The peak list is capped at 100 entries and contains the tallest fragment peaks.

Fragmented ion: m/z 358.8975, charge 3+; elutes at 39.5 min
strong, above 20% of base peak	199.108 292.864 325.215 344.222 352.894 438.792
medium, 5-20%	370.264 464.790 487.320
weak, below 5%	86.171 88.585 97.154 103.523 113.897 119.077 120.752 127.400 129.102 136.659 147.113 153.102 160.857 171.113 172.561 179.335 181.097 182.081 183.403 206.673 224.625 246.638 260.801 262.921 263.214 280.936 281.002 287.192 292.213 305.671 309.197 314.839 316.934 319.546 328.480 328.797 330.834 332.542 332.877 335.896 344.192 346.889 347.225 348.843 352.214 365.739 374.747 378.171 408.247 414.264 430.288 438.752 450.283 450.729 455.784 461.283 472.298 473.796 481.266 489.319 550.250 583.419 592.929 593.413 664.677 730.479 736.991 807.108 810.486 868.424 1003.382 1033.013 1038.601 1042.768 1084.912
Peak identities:
147.113 y1 +K
583.419 y5
292.213 y5 2+
370.264 y6 2+ +R
438.792 y7 2+ +H
292.864 y7 3+
487.320 y8 2+ +P
325.215 y8 3+
199.108 b2 +TP
246.638 b4 2+ +HR
408.247 b7 2+ +PLI
464.790 b8 2+ +L
129.102 y1-H2O
181.097 b2-H2O
455.784 b8-H2O 2+
171.113 a2
352.894 parent-H2O 3+
Leading candidate: TPHRPLILK
Confidence: 0.99
Other possibilities: none
Chemical formula: C50H87N15O11
Matched intensity: 63%
Backbone bonds with an ion: 6 of 8
Protein's organism: Homo sapiens
Neutral mass: 1073.671 Da

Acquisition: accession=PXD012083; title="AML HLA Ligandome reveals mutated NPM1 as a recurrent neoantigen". organism=Homo sapiens. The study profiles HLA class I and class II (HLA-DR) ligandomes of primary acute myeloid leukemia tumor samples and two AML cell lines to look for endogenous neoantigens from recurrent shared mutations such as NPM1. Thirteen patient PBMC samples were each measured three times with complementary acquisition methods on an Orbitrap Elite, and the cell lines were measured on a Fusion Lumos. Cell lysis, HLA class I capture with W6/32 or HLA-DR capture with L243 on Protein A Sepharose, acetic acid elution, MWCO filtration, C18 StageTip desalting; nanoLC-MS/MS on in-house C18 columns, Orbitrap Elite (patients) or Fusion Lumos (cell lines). Sample conditions: material: peripheral blood mononuclear cells; clinical group: acute myeloid leukemia; extract: HLA-bound peptides (immunoprecipitation). The analysis was done without digesting the sample with a protease. Fragmentation type: CID.